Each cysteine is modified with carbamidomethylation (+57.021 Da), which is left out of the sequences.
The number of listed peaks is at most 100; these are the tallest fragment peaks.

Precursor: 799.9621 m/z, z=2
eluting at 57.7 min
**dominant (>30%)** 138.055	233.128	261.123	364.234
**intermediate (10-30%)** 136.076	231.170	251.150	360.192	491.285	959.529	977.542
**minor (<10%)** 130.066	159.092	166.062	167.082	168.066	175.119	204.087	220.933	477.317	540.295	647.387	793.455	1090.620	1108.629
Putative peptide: IHLISTQTTIPYVL - 90%
Elemental formula: C75H123N17O21
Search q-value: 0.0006
Protein: Fibrinogen gamma chain (FGG, F6W2Y1)
Neutral mass: 1597.910 Da
Residues the ladder does not order: I1-H2, S5-Q7, T8-I10, P11-Y12, V13-L14
Fragment matches: 136.076 Y immonium; 231.170 y2; 251.150 b2; 360.192 int. PYV; 364.234 b3; 477.317 b4; 491.285 y4; 647.387 b6-H2O; 793.455 b7; 977.542 b9-H2O; 1090.620 b10-H2O; 1108.629 b10

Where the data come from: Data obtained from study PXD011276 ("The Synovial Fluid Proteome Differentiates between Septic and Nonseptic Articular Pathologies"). The sample under study is from Equus caballus. Experimental condition: material: synovial fluid; health: osteoarthritis; extract: ProteoMiner low-abundance protein enrichment, on-bead tryptic digest. Protease: trypsin. What were the spectra measured on? Q Exactive.